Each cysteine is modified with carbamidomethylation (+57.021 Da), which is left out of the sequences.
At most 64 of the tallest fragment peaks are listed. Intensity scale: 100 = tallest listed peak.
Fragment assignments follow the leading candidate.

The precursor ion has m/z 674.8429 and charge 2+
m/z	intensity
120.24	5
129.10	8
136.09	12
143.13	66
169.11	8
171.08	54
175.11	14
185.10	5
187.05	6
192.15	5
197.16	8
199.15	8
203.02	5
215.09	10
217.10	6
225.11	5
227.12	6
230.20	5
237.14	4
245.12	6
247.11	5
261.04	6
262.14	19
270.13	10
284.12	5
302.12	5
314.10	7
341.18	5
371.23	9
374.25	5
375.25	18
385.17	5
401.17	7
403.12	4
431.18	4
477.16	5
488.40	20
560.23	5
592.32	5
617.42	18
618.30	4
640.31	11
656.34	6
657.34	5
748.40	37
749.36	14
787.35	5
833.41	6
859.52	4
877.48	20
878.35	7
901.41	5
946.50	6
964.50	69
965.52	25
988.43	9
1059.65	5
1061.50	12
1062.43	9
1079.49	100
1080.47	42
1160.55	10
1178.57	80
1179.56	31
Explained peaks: y1 +R = 175.11, y2 +S = 262.14, y3 +L = 375.25, y4 +I = 488.40, y5 +E = 617.42, y6 +M = 748.40, y7 +E = 877.48, y8 +S = 964.50, y9 +D = 1079.49, y10 +V = 1178.57, b2 +AV = 171.08, b3 +V = 270.13, b4 +D = 385.17, y2-17 = 245.12, y7-18 = 859.52, y9-18 = 1061.50, y10-18 = 1160.55, a2 = 143.13, a8 = 833.41, y5 iso1 = 618.30, y6 iso1 = 749.36, y7 iso1 = 878.35, y8 iso1 = 965.52, y9 iso1 = 1080.47, y10 iso1 = 1179.56
Top candidate: AVVDSEMEILSR, 0.99
Modifications: none
Calculated mass: 1347.6704 Da
Intensity explained: 74%
Bond coverage: 10 of 11
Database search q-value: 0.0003
Residues whose order the peaks leave open: A1-V2

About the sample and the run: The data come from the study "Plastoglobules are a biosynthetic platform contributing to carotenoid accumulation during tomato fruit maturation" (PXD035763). Taxon: Solanum lycopersicum. Sample details: strain: Micro-Tom; material: fruit plastoglobules. Digest: trypsin. Instrument: Orbitrap Exploris 480. Low-resolution MS/MS; allow 0.5 m/z on fragment masses.